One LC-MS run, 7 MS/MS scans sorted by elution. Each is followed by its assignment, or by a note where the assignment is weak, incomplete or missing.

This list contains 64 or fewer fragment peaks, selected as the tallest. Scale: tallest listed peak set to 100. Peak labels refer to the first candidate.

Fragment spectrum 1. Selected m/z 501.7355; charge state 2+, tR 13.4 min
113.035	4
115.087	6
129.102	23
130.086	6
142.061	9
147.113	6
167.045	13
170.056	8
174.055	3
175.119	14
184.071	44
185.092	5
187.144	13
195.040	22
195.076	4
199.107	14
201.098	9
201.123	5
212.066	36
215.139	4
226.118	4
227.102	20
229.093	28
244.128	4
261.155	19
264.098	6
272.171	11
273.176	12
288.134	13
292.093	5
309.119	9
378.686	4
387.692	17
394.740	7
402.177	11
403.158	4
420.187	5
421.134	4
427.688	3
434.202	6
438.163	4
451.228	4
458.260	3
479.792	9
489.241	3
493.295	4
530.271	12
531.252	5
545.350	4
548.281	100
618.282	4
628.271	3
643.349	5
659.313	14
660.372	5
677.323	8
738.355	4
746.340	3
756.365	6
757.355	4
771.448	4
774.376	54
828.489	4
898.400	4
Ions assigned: y1 (147.11) | y2 (261.16) | y3 (451.23) | y4 (548.28) | y5 (677.32) | y6 (774.38) | y6(2+) (387.69) | b2 (229.09) | y1-H2O (129.10) | y1-NH3 (130.09) | y2-NH3 (244.13) | y3-NH3 (434.20) | y4-H2O (530.27) | y4-NH3 (531.25) | y5-H2O (659.31) | y6-H2O (756.37) | y6-NH3 (757.36) | y6-H2O(2+) (378.69) | b2-NH3 (212.07) | b3-NH3 (309.12) | b4-NH3 (438.16) | a2 (201.10) | internal-PE-CO (199.11) | internal-PE (227.10) | internal-PW(kyn) (288.13) | internal-PW(kyn)N (402.18) | internal-PEPW(kyn)N (628.27)
First choice: NNPEPW(kyn)NK, 0.90
Molecular formula: C43H63N13O15 | Intensity explained: 62% | Bond coverage: 6 of 7 | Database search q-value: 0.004 | Taxon: Homo sapiens

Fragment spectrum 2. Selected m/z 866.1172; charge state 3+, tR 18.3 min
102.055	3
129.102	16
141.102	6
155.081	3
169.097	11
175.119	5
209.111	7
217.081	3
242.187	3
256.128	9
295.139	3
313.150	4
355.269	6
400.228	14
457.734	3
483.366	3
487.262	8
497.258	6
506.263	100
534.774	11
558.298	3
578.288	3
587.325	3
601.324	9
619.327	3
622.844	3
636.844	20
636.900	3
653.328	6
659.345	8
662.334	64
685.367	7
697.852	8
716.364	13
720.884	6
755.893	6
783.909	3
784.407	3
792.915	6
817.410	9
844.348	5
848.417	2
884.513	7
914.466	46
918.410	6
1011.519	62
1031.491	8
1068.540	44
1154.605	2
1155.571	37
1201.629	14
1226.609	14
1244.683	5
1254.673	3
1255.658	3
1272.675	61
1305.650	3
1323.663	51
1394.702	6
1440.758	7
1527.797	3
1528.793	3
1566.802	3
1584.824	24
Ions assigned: y1 (175.12) | y3 (400.23) | y4 (487.26) | y5 (558.30) | y6 (659.35) | y7 (716.36) | y8 (817.41) | y9 (914.47) | y9(2+) (457.73) | y10 (1011.52) | y10(2+) (506.26) | y11 (1068.54) | y11(2+) (534.77) | y12 (1155.57) | y12(2+) (578.29) | y13 (1226.61) | y14 (1323.66) | y14(2+) (662.33) | y15 (1394.70) | y15(2+) (697.85) | b2 (242.19) | b3 (355.27) | b4 (483.37) | b8 (884.51) | b11 (1201.63) | b11(2+) (601.32) | b12 (1272.68) | b12(2+) (636.84) | b13(2+) (685.37) | b14 (1440.76) | b14(2+) (720.88) | b15 (1527.80) | b16 (1584.82) | b16(2+) (792.92) | y10-H2O(2+) (497.26) | y14-H2O (1305.65) | y14-H2O(2+) (653.33) | b12-H2O (1254.67) | b12-NH3 (1255.66) | b15-NH3(2+) (755.89) | b16-H2O (1566.80) | b16-H2O(2+) (783.91) | b16-NH3(2+) (784.41) | a12 (1244.68) | internal-AP-CO (141.10) | internal-GP (155.08) | internal-AP (169.10) | internal-SE (217.08) | internal-PAS (256.13) | internal-SPQ-H2O (295.14) | internal-SPQ (313.15) | immonium E (102.06) | b15 iso1 (1528.79)
First choice: KILKGQSESTEAPASGPPTGTASPQR via the M+1 peak, 0.99
Molecular formula: C109H183N33O40 | Intensity explained: 93% | Bond coverage: 18 of 25 | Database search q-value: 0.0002 | Taxon: Homo sapiens

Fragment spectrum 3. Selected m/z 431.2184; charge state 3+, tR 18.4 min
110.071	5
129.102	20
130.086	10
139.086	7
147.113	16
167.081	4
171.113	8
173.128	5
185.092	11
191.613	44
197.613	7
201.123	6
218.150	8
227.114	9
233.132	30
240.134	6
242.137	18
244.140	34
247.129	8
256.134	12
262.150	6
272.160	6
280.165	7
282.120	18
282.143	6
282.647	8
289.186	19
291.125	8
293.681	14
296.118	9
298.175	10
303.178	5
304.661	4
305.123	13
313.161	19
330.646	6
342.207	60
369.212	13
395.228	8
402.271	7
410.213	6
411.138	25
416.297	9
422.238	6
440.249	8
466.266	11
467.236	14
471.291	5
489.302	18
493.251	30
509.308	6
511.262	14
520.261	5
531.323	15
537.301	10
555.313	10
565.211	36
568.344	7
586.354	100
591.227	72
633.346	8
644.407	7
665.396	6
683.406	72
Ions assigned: y1 (147.11) | y2 (218.15) | y3 (289.19) | y4 (402.27) | y5 (489.30) | y6 (586.35) | y6(2+) (293.68) | y7 (683.41) | y7(2+) (342.21) | b2 (244.14) | b3 (411.14) | b5(2+) (305.12) | y1-H2O (129.10) | y1-NH3 (130.09) | y2-NH3 (201.12) | y3-NH3 (272.16) | y5-H2O (471.29) | y6-H2O (568.34) | y7-H2O (665.40) | b2-NH3 (227.11) | b3-H3PO4 (313.16) | b4-H3PO4 (410.21) | b5-H3PO4 (511.26) | b5-H2O (591.23) | b5-H3PO4(2+) (256.13) | b5-H2O(2+) (296.12) | b6-H3PO4(2+) (304.66) | internal-PS-H2O (167.08) | internal-PS (185.09) | internal-PSI-H2O (280.17) | internal-PPS (282.14) | internal-PSI (298.18) | internal-PSIA (369.21) | internal-PPSI (395.23) | internal-PSIAA (440.25) | internal-PPSIA (466.27) | internal-PPSIAA (537.30)
First choice: SRS(ph)PTPPSIAAK, 0.98
Molecular formula: C52H91N16O20P | Intensity explained: 67% | Bond coverage: 9 of 11 | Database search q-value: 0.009 | Taxon: Homo sapiens

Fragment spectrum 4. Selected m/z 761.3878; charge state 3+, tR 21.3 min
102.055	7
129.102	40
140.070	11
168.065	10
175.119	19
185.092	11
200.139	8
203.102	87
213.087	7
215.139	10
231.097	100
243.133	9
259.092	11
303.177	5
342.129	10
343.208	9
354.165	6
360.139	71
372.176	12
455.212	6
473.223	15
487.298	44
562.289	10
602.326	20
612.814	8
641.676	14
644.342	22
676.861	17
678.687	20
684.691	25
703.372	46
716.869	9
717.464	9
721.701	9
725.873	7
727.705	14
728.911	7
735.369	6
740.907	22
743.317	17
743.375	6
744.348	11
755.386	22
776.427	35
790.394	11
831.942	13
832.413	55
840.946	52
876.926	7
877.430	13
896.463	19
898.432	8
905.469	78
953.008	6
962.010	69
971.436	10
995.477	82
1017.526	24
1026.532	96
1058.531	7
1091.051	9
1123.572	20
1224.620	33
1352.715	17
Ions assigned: y1 (175.12) | y2 (303.18) | y4 (487.30) | y5 (602.33) | y6 (703.37) | y7 (832.41) | y8 (995.48) | y9 (1123.57) | y9(2+) (562.29) | y10 (1224.62) | y10(2+) (612.81) | immonium E (102.06)
First choice: ANTEVAQWRTKYETDAIQR via the M+2 peak, 0.98
Molecular formula: C98H154N30O33 | Intensity explained: 23% | Bond coverage: 9 of 18 | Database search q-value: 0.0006 | Taxon: Homo sapiens

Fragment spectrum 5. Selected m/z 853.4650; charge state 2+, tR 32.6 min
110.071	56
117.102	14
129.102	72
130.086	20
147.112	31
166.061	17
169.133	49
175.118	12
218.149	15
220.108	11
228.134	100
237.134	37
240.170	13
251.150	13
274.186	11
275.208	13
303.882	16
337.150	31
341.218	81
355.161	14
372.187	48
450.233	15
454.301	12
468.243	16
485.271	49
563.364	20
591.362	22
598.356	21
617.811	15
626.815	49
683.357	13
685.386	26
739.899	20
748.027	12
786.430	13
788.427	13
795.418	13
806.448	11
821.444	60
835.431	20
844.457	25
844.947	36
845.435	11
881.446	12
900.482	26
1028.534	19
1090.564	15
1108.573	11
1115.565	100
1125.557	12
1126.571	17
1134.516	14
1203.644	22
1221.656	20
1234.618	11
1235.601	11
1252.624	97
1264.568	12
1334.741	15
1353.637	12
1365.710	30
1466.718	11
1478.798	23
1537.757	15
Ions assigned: y1 (147.11) | y3 (372.19) | y4 (485.27) | y5 (598.36) | y6 (685.39) | y7 (786.43) | y8 (900.48) | y9 (1028.53) | y10 (1115.57) | y11 (1252.62) | y11(2+) (626.82) | y12 (1365.71) | y12(2+) (683.36) | y13 (1478.80) | y13(2+) (739.90) | b2 (228.13) | b3 (341.22) | b4 (454.30) | b5 (591.36) | b7 (806.45) | b10 (1108.57) | b11 (1221.66) | b12 (1334.74) | y1-H2O (129.10) | y1-NH3 (130.09) | y3-NH3 (355.16) | y4-NH3 (468.24) | y11-H2O (1234.62) | y11-NH3 (1235.60) | y11-H2O(2+) (617.81) | y14-NH3(2+) (795.42) | b10-H2O (1090.56) | b11-H2O (1203.64) | a5 (563.36) | precursor-H2O(2+) (844.46) | precursor-NH3(2+) (844.95) | internal-LH (251.15) | immonium H (110.07)
First choice: VQLLHSQNTSLIN(-nh3)QK, 0.50; VQLLHSQNTSLINQ(-nh3)K, 0.20; none of these, 0.30

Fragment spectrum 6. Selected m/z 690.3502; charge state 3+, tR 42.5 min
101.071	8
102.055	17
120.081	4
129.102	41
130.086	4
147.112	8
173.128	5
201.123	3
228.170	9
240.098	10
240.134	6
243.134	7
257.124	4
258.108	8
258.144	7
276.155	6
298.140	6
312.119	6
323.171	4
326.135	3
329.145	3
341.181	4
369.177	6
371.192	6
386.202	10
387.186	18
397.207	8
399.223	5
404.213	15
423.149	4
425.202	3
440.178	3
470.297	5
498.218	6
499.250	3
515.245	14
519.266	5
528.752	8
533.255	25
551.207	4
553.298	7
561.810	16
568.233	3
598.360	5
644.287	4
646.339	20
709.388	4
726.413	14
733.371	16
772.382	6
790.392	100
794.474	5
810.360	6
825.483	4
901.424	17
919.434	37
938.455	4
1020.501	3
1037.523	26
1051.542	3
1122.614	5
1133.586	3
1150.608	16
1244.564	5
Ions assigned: y1 (147.11) | y2 (276.16) | y3 (404.21) | y4 (533.26) | y5 (646.34) | y6 (733.37) | y7 (790.39) | y8 (919.43) | y11 (1244.56) | b2 (228.17) | b4 (470.30) | b5 (598.36) | b6 (726.41) | b7 (825.48) | b9 (1037.52) | b9(2+) (519.27) | b10 (1150.61) | y1-H2O (129.10) | y1-NH3 (130.09) | y2-H2O (258.14) | y3-H2O (386.20) | y3-NH3 (387.19) | y4-H2O (515.25) | y7-H2O (772.38) | y8-H2O (901.42) | b6-NH3 (709.39) | b9-NH3 (1020.50) | b10-NH3 (1133.59) | a10 (1122.61) | internal-SL-CO (173.13) | internal-SL (201.12) | internal-EQ-H2O (240.10) | internal-LE (243.13) | internal-QQ (257.12) | internal-EQ (258.11) | internal-VD(-h2o)D (312.12) | internal-D(-h2o)DL (326.14) | internal-LEQ (371.19) | internal-VD(-h2o)DL (425.20) | internal-QVD(-h2o)D (440.18) | internal-LEQQ (499.25) | immonium Q (101.07) | immonium E (102.06)
First choice: VKLEQQVD(-h2o)DLEGSLEQEK, 0.45; VKLEQQVDD(-h2o)LEGSLEQEK, 0.45

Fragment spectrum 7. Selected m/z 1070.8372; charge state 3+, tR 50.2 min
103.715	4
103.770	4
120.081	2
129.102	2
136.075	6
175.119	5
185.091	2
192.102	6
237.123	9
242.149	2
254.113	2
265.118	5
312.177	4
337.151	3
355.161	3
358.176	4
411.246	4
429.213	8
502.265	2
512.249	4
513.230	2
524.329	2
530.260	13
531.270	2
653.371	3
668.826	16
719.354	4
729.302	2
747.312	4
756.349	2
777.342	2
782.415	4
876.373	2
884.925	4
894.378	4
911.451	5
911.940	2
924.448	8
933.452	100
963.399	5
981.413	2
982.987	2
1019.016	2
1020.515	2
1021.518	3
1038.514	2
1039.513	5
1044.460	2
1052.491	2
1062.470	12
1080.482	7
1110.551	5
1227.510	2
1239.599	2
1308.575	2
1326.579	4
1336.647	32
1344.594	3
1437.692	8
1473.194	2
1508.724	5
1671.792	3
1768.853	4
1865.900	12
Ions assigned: y1 (175.12) | y2 (312.18) | y3 (411.25) | y4 (524.33) | y5 (653.37) | y6 (782.42) | y7 (911.45) | y8 (1039.51) | y9 (1110.55) | y10 (1239.60) | y11 (1336.65) | y11(2+) (668.83) | y12 (1437.69) | y12(2+) (719.35) | y13 (1508.72) | y14 (1671.79) | y15 (1768.85) | y15(2+) (884.93) | y16 (1865.90) | y16(2+) (933.45) | y17(2+) (982.99) | y27(2+) (1473.19) | b2 (265.12) | b13 (1344.59) | y16-H2O(2+) (924.45) | b8-H2O (777.34) | b12-H2O (1227.51) | b13-H2O (1326.58) | a2 (237.12) | internal-PS (185.09) | internal-PPY (358.18) | internal-PPYA (429.21) | internal-PPYAT (530.26) | immonium F (120.08) | immonium Y (136.08)
First choice: YTPSSTSASEFSVPPYATPEAQEEEIVHR via the M+1 peak, 0.99
Molecular formula: C141H209N35O51 | Intensity explained: 77% | Bond coverage: 18 of 28 | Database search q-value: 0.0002 | Taxon: Homo sapiens

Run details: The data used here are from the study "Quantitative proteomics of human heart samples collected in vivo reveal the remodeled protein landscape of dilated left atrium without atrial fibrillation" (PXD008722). Derived from Homo sapiens. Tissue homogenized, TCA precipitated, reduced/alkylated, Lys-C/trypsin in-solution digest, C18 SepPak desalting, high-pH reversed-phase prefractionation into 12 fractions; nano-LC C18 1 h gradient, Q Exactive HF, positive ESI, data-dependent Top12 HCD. Recorded for this sample: material: right atrium biopsy; clinical group: mitral valve regurgitation; fraction: 3. The proteins were cleaved with trypsin. The data were collected using HCD fragmentation.